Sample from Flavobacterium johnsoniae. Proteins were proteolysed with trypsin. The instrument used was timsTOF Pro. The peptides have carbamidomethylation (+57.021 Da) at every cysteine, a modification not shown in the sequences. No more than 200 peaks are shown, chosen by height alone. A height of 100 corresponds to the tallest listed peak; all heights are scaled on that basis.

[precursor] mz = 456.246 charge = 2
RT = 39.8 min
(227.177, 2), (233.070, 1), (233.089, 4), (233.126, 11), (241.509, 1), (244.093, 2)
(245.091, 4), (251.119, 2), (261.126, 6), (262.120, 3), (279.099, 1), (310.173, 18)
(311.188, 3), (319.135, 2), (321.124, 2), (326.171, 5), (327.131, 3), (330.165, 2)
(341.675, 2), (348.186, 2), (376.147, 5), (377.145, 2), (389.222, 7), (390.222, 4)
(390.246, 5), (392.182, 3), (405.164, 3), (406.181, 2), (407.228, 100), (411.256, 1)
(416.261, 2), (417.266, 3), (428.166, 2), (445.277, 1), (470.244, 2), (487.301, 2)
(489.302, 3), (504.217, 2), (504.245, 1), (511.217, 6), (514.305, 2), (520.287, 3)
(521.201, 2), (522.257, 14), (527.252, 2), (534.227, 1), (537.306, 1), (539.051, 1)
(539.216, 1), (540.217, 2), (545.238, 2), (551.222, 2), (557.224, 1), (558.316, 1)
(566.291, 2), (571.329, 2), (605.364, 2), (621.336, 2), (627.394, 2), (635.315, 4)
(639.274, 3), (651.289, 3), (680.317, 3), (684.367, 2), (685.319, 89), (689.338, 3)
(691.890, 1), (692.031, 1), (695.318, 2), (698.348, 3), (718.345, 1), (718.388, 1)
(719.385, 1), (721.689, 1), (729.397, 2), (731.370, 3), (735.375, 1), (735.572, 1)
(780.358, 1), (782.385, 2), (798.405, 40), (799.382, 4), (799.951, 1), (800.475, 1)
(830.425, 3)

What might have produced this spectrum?
LIYDPYK
Probability correct: 98%

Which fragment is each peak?
310.173 (y2), 407.228 (y3), 522.257 (y4), 685.319 (y5), 798.405 (y6), 227.177 (b2), 390.246 (b3), 389.222 (y3-H2O), 504.245 (y4-H2O), 261.126 (PY internal), 279.099 (YD internal), 392.182 (IYD internal), 539.216 (YDPY internal), 390.222 (y3-H2O iso1)

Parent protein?
Putative MetA-pathway of phenol degradation (SAMN05444388_105168, A0A1M5NYD2), residues 130 to 136; the same sequence is also encoded elsewhere (other genes: 1).

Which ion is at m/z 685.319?
The ion observed at m/z 685.319 is y5. It represents the last 5 residues (YDPYK), charge 1+.

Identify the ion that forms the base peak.
m/z 407.228, ion y3, the last 3 residues (PYK), charge 1+.